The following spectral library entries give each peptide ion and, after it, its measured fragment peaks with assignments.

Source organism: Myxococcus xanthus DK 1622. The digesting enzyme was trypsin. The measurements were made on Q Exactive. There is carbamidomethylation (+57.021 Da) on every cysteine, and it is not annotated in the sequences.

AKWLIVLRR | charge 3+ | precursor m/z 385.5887
84.081: 30 [imm(K-NH3)]
86.097: 44 [imm(L/I)]
89.060: 5
90.056: 11
102.055: 1
102.092: 5
103.040: 1
112.087: 4 [imm(R-NH3)]
120.081: 5
129.102: 100
130.065: 3
132.081: 1
132.102: 23
133.086: 5
155.118: 3
159.091: 15 [imm(W)]
170.060: 2
175.119: 22 [y1+]
183.113: 4 [b2-NH3+]
199.180: 1
200.140: 8 [b2+]
215.139: 4
219.664: 1
227.154: 1
227.174: 2
233.149: 9
233.660: 1
251.067: 1
253.165: 3
255.149: 4
270.193: 4
272.107: 4
272.175: 11
284.185: 8
296.700: 5
300.171: 7
319.703: 1
328.733: 6 [y5++]
341.264: 2
353.243: 2
356.233: 4 [b6++]
362.242: 1
367.066: 5
369.261: 7 [int. VLR]
376.245: 7
379.912: 1 [p-NH3+++]
383.224: 1
403.085: 3
413.254: 1 [int. WLI]
444.303: 1 [y3+]
461.286: 3
469.801: 5 [y7-NH3++]
478.314: 79 [y7++]
509.357: 7
526.348: 4 [y4-NH3+]
527.345: 1
537.351: 18
542.362: 5 [y8++]
566.375: 1
594.374: 5 [b5-H2O+]
610.405: 5
620.386: 7
638.395: 11
639.421: 6
656.458: 6 [y5+]
752.518: 1 [y6-NH3+]
769.536: 3 [y6+]
781.497: 1
799.513: 1
Est. probability: 99%

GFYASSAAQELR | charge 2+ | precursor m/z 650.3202
91.055: 3
110.072: 1
119.049: 2
120.081: 13 [imm(F)]
129.102: 1
136.076: 100 [imm(Y)]
158.093: 1 [y1-NH3+]
159.077: 2 [int. AS]
175.119: 9 [y1+]
177.102: 23 [a2+]
205.097: 14 [b2+]
207.113: 11 [int. YA-CO]
228.097: 2
231.113: 1
235.107: 10 [int. YA]
247.108: 1
283.143: 2 [int. FY-CO]
288.203: 9 [y2+]
292.129: 2
311.138: 1 [int. FY]
322.139: 2 [int. YAS]
323.139: 7
335.172: 1
361.151: 1
368.160: 21 [b3+]
394.177: 1
410.170: 2
411.201: 2 [a4+]
417.245: 3 [y3+]
422.220: 2 [y8-H2O++]
439.198: 3 [b4+]
481.210: 1
498.230: 2
508.220: 1 [b5-H2O+]
545.304: 6 [y4+]
616.342: 16 [y5+]
620.858: 1
641.315: 1 [p-H2O++]
687.379: 14 [y6+]
774.410: 24 [y7+]
825.424: 2
843.428: 2 [y8-H2O+]
861.442: 55 [y8+]
914.463: 3 [y9-H2O+]
932.479: 34 [y9+]
1077.529: 1 [y10-H2O+]
1095.543: 10 [y10+]
Est. probability: 99%

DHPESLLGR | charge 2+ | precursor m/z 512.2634
72.082: 15
74.061: 4
84.045: 6 [imm(E-H2O)]
84.082: 8
86.097: 52 [imm(L/I)]
90.056: 4
91.054: 1
101.072: 4
102.056: 6 [imm(E)]
104.053: 2
110.072: 28 [imm(H)]
110.079: 1
112.087: 2 [imm(R-NH3)]
115.087: 2
116.071: 2
120.081: 4
127.087: 1
129.103: 12
130.087: 4
132.102: 2
136.076: 5
136.086: 2
141.102: 1
145.097: 2
147.113: 4
155.117: 1
157.133: 2
158.092: 2 [y1-NH3+]
166.061: 5
166.086: 2
171.113: 1 [int. LG]
173.092: 4
173.128: 1 [int. SL-CO]
175.119: 18 [y1+]
180.077: 2
181.109: 2
185.129: 2
185.165: 1
187.108: 2
195.076: 1
199.108: 7 [int. PE-CO]
201.124: 1 [int. SL]
203.102: 2
204.135: 5
207.087: 2
208.072: 5
209.103: 2
215.116: 1 [y2-NH3+]
215.139: 2
218.149: 1
225.098: 32 [a2+]
225.121: 2
227.066: 2
227.103: 4 [int. PE]
227.608: 1
231.096: 1
232.140: 2 [y2+]
235.082: 10 [b2-H2O+]
236.067: 20
244.166: 2
245.186: 2
253.093: 100 [b2+]
282.171: 9
288.204: 2
296.146: 4
311.093: 1
314.135: 1 [int. PES]
315.131: 4
339.087: 2
350.146: 1 [b3+]
359.239: 2
370.711: 1
386.221: 10 [y7++]
390.189: 7
401.199: 1
410.202: 1
424.219: 1
427.217: 2 [int. PESL]
432.732: 1
445.746: 4 [y8-H2O++]
446.732: 1
454.750: 2 [y8++]
467.715: 1
484.322: 1
503.258: 7 [p-H2O++]
503.752: 2 [p-NH3++]
540.307: 1
545.341: 13 [y5+]
585.334: 4
603.347: 2
609.298: 6
674.383: 5 [y6+]
737.370: 4
754.406: 2 [y7-NH3+]
771.436: 85 [y7+]
779.367: 1
Est. probability: 99%

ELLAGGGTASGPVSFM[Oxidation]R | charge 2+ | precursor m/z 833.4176
120.081: 4 [imm(F)]
129.066: 3 [int. AG]
129.102: 10
130.086: 3
136.076: 9
147.113: 3
157.134: 3 [int. LA-CO]
169.098: 3
169.134: 4 [int. PV-CO]
171.113: 3
173.129: 3
175.119: 24 [y1+]
185.092: 3
185.129: 5 [int. LA]
185.165: 3
186.088: 3 [int. AGG]
187.144: 16
197.129: 9 [int. PV]
201.124: 9
203.139: 3
211.144: 3
213.160: 4
215.139: 49 [a2+]
225.124: 9 [b2-H2O+]
227.644: 3
243.134: 100 [b2+]
258.109: 3
258.147: 4
262.150: 22
270.182: 3
286.139: 18
288.203: 8
300.157: 3
314.173: 4
315.128: 3
322.154: 4 [y2+]
326.145: 10
338.208: 32 [b3-H2O+]
343.197: 4
344.155: 4
356.219: 29 [b3+]
369.179: 11
371.193: 4
377.179: 3
385.210: 3
397.183: 9
409.246: 8 [b4-H2O+]
415.191: 3
427.256: 4 [b4+]
428.213: 3
439.232: 3
468.245: 7
469.225: 8 [y3+]
472.280: 3
482.265: 5
486.256: 4
492.259: 9 [y4-CH4SO+]
523.289: 4 [b6-H2O+]
556.253: 25 [y4+]
580.311: 4 [b7-H2O+]
581.330: 3
646.803: 3 [y14-H2O++]
681.361: 3 [b8-H2O+]
688.380: 10 [y6-CH4SO+]
745.398: 18 [y7-CH4SO+]
752.379: 23 [y6+]
809.397: 31 [y7+]
880.451: 3
881.426: 3
896.428: 42 [y8+]
903.465: 16 [y9-CH4SO+]
938.427: 14
967.463: 29 [y9+]
968.478: 11
1004.517: 8 [y10-CH4SO+]
1008.507: 4
1049.506: 9
1050.484: 4
1061.539: 13 [y11-CH4SO+]
1066.500: 15
1118.558: 13 [y12-CH4SO+]
1125.527: 14 [y11+]
1157.577: 3
1175.583: 43 [y13-CH4SO+]
1176.569: 14
1179.575: 8
1182.550: 21 [y12+]
1183.577: 9
1193.616: 4
1221.583: 3 [y13-H2O+]
1229.609: 3
1239.577: 60 [y13+]
1246.612: 23 [y14-CH4SO+]
1280.638: 10
1281.616: 9
1310.615: 30 [y14+]
1322.629: 3
1423.693: 3 [y15+]
1450.724: 3
1454.734: 3
Est. probability: 99%

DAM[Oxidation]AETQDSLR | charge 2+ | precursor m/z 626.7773
110.072: 18
120.048: 11
129.102: 37
136.076: 44
147.113: 17
155.082: 17
159.077: 37 [a2+]
175.119: 51 [y1+]
187.072: 15 [b2+]
200.102: 14
219.079: 12 [int. AM[Oxidation]]
299.139: 12
334.107: 58 [b3+]
375.234: 49 [y3+]
442.238: 16
549.324: 40
595.285: 13
598.332: 84
599.328: 19
642.363: 17
719.365: 58 [y6+]
848.410: 43 [y7+]
919.446: 100 [y8+]
Est. probability: 99%